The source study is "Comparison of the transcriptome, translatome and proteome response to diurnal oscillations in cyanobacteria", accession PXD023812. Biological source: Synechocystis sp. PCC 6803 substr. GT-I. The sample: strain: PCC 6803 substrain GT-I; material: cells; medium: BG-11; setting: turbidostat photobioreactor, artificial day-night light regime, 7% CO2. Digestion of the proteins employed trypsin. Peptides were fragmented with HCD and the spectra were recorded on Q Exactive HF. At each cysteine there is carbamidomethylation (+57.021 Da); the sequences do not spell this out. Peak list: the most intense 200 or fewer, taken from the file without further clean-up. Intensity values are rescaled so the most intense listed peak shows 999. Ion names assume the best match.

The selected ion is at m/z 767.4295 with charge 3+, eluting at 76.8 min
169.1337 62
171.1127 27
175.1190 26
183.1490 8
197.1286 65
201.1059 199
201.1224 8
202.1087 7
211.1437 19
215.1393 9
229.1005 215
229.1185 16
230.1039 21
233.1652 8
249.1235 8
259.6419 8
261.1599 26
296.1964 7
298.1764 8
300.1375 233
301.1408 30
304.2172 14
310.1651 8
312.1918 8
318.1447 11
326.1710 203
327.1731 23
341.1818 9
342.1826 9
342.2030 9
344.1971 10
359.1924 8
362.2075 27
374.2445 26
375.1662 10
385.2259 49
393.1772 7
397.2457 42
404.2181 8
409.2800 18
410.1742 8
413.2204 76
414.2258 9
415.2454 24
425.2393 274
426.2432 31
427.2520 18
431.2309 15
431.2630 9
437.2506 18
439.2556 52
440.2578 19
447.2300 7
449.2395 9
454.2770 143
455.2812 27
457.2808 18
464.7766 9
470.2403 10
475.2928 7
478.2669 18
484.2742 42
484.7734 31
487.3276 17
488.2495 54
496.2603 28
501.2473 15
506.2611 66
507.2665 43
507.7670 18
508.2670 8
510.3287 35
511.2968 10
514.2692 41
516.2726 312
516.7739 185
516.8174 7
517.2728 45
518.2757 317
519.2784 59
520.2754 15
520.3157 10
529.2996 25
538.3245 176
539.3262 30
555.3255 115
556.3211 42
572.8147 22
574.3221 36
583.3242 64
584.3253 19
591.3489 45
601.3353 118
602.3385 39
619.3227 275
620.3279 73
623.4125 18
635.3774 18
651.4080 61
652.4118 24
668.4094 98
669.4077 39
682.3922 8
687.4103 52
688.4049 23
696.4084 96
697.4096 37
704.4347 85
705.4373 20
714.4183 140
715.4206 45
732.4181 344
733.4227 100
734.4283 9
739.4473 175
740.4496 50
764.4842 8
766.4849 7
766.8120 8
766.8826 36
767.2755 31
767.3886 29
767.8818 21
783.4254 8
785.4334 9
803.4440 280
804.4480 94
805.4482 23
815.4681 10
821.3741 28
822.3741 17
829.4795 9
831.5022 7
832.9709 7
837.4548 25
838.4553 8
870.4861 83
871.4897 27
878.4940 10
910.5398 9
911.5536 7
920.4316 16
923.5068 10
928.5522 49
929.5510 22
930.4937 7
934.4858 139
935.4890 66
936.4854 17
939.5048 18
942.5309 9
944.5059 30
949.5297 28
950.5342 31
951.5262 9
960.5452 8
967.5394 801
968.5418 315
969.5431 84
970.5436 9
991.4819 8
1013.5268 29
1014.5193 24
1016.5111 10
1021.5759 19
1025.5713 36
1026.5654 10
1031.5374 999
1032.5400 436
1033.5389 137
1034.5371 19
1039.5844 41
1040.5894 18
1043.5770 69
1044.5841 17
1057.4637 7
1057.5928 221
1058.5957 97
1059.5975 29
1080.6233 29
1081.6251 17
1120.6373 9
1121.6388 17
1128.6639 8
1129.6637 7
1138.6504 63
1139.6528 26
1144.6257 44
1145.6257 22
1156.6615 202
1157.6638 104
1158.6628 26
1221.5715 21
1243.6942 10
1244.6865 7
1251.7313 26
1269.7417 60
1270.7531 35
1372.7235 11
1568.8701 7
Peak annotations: y1 +R = 175.1190; y4 +PVM(+15.99) = 518.2757; y4^2+ = 259.6419; y5 +T = 619.3227; y5^2+ = 310.1651; y7 +AL = 803.4440; y8 +M = 934.4858; y9 +P = 1031.5374; y9^2+ = 516.2726; y10 +I = 1144.6257; y10^2+ = 572.8147; y11 +V = 1243.6942; y12 +E = 1372.7235; b2 +LG = 171.1127; b4 +ST = 359.1924; b5 +F = 506.2611; b8 +LLP = 829.4795; b9 +V = 928.5522; b10 +E = 1057.5928; b11 +V = 1156.6615; b12 +I = 1269.7417; b15 +PMA = 1568.8701; y4-CH4SO = 454.2770; y4-NH3 = 501.2473; y5-CH4SO = 555.3255; y6-CH4SO = 668.4094; y7-CH4SO = 739.4473; y7-H2O = 785.4334; y8-CH4SO = 870.4861; y9-CH4SO = 967.5394; y9-H2O = 1013.5268; y9-CH4SO^2+ = 484.2742; y10-CH4SO = 1080.6233; b4-H2O = 341.1818; b5-H2O = 488.2495; b6-H2O = 601.3353; b7-H2O = 714.4183; b9-H2O = 910.5398; b10-H2O = 1039.5844; b11-H2O = 1138.6504; b12-H2O = 1251.7313; a5 = 478.2669; a11 = 1128.6639; int. PV-CO = 169.1337; int. LP-CO = 183.1490; int. PV = 197.1286; int. PM-CO = 201.1059; int. VE-CO = 201.1224; int. LP = 211.1437; int. LT = 215.1393; int. PM = 229.1005; int. VE = 229.1185; int. FL-CO = 233.1652; int. TF = 249.1235; int. FL = 261.1599; int. TPV = 298.1764; int. PMA = 300.1375; int. LTP = 312.1918; int. PVE = 326.1710; int. IPM = 342.1826; int. EVI = 342.2030; int. TFL-H2O = 344.1971; int. TFL = 362.2075; int. FLL = 374.2445; int. GSTF = 393.1772; int. IPMA = 413.2204; int. PVEV = 425.2393; int. LPVE = 439.2556; int. STFL = 449.2395; int. TFLL = 475.2928; int. PMALT = 514.2692; int. PVEVI = 538.3245; int. PVEVIP = 635.3774; int. PM-CO M+1 = 202.1087; int. PM M+1 = 230.1039; int. PMA M+1 = 301.1408; int. PVE M+1 = 327.1731; int. IPMA M+1 = 414.2258; int. PVEV M+1 = 426.2432; int. LPVE M+1 = 440.2578; y4-CH4SO M+1 = 455.2812; y9-CH4SO^2+ M+1 = 484.7734; b5 M+1 = 507.2665; b5 M+2 = 508.2670; y9^2+ M+1 = 516.7739; y9^2+ M+2 = 517.2728; y4 M+1 = 519.2784; int. PVEVI M+1 = 539.3262; b6-H2O M+1 = 602.3385; y5 M+1 = 620.3279; y6-CH4SO M+1 = 669.4077; b7-H2O M+1 = 715.4206; y7-CH4SO M+1 = 740.4496; y7 M+1 = 804.4480; y7 M+2 = 805.4482; y8-CH4SO M+1 = 871.4897; b9 M+1 = 929.5510; y8 M+1 = 935.4890; y8 M+2 = 936.4854; y9-CH4SO M+1 = 968.5418; y9-CH4SO M+2 = 969.5431; y9-CH4SO M+3 = 970.5436; y9 M+1 = 1032.5400; y9 M+2 = 1033.5389; y9 M+3 = 1034.5371; b10-H2O M+1 = 1040.5894; b10 M+1 = 1058.5957; b10 M+2 = 1059.5975; y10-CH4SO M+1 = 1081.6251; a11 M+1 = 1129.6637; b11-H2O M+1 = 1139.6528; y10 M+1 = 1145.6257; b11 M+1 = 1157.6638; b11 M+2 = 1158.6628; b12 M+1 = 1270.7531
Interpretation: LGSTFLLPVEVIPMALTPVM(+15.99)R (0.99)
Chemical formula: C106H178N24O28S2
Theoretical neutral mass: 2299.2684 Da
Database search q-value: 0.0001
Species: Synechocystis sp.
Measured neutral mass: 2299.267 Da